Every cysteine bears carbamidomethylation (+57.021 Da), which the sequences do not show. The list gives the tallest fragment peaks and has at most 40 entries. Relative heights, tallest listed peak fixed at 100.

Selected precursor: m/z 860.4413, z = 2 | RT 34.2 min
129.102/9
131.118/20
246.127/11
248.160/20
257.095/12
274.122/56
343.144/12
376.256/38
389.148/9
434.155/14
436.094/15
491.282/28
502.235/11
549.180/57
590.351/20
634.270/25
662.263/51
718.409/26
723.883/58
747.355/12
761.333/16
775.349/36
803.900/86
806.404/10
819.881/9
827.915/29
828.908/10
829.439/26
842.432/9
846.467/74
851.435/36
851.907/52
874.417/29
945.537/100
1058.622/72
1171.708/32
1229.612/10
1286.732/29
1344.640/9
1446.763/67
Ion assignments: 248.160 = y2 | 376.256 = y3 | 491.282 = y4 | 590.351 = y5 | 718.409 = y6 | 846.467 = y7 | 945.537 = y8 | 1058.622 = y9 | 1171.708 = y10 | 1286.732 = y11 | 1446.763 = y12 | 723.883 = y12++ | 803.900 = y13++ | 274.122 = b2 | 434.155 = b3 | 549.180 = b4 | 662.263 = b5 | 775.349 = b6 | 874.417 = b7 | 1229.612 = b10 | 1344.640 = b11 | 129.102 = y1-H2O | 829.439 = y7-NH3 | 246.127 = a2 | 634.270 = a5 | 747.355 = a6 | 851.435 = precursor-H2O++ | 389.148 = CDL internal | 436.094 = CCD internal | 502.235 = CDLL internal
Assignment: LCCDLLVQQVDKTK
How sure: 0.99
Could also be: none
Mods: only the fixed ones
Formula: C72H126N20O24S2
Theoretical neutral mass: 1718.8695 Da
Mass error: -0.9 ppm
Explained intensity: 86%
Bonds covered: 12 of 13
Residues whose order the peaks leave open: T13-K14

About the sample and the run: Recorded for this sample: run type: standard. Fragmentation by HCD. No biological sample was used; the peptides were synthesised.